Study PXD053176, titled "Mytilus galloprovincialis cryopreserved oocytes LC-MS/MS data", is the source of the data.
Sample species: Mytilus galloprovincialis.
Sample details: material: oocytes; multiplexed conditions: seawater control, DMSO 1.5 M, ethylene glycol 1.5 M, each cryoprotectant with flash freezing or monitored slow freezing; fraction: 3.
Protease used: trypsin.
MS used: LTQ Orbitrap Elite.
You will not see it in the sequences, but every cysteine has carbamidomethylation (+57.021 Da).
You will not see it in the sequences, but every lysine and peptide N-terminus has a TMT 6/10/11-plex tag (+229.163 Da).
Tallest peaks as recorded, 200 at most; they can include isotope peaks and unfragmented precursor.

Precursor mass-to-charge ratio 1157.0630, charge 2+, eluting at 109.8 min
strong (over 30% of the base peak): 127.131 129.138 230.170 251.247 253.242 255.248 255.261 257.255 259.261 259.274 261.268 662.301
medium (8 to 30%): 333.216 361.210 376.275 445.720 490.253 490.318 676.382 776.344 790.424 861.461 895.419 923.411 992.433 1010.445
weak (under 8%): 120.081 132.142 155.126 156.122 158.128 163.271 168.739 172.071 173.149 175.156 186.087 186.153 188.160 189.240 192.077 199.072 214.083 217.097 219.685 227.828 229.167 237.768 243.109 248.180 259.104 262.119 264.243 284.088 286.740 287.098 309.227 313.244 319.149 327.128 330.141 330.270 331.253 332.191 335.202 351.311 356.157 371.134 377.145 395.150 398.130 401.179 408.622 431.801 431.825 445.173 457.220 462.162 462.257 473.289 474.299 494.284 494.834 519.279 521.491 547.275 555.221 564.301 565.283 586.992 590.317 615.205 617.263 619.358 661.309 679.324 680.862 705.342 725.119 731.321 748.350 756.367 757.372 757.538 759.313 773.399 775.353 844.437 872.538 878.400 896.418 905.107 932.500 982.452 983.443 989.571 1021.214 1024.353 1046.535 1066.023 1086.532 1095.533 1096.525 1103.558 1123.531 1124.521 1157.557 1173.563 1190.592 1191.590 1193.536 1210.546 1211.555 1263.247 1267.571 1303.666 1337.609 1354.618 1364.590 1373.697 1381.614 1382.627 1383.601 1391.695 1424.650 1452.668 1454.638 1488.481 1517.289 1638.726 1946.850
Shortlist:
1. MEGDNFSLSGNAANGENK (0.99)
PTMs: only the fixed ones
Elemental formula: C90[13C]8H155N25[15N]2O35S
Calculated mass: 2312.1109 Da
Precursor error: +0.2 ppm
Share of listed intensity explained: 46%
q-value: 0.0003
From protein: VWFD domain-containing protein (MGAL_10B092382A, A0A8B6HNF8)
Position in protein: 1685-1702
Protein's organism: Mytilus galloprovincialis
Residues whose order the peaks leave open: none
Explained peaks: 376.275 y1; 490.318 y2; 619.358 y3; 676.382 y4; 790.424 y5; 861.461 y6; 932.500 y7; 1046.535 y8; 1103.558 y9; 1190.592 y10; 361.210 b1; 490.253 b2; 547.275 b3; 662.301 b4; 776.344 b5; 923.411 b6; 1010.445 b7; 1123.531 b8; 1267.571 b10; 1381.614 b11; 1452.668 b12; 473.289 y2-NH3; 773.399 y5-NH3; 844.437 y6-NH3; 1086.532 y9-NH3; 1173.563 y10-NH3; 1373.697 y12-NH3; 759.313 b5-NH3; 992.433 b7-H2O; 1193.536 b9-NH3; 1364.590 b11-NH3; 333.216 a1; 462.257 a2; 519.279 a3; 748.350 a5; 895.419 a6; 982.452 a7; 1095.533 a8; 243.109 int GNA; 259.104 int SGN; 287.098 int GDN; 330.141 int SGNA; 377.145 int DNF; 120.081 imm(F); 230.170 intact tag; 127.131 reporter ion; 129.138 reporter ion; 896.418 a6 isotope; 1191.590 y10 isotope; 1382.627 b11 isotope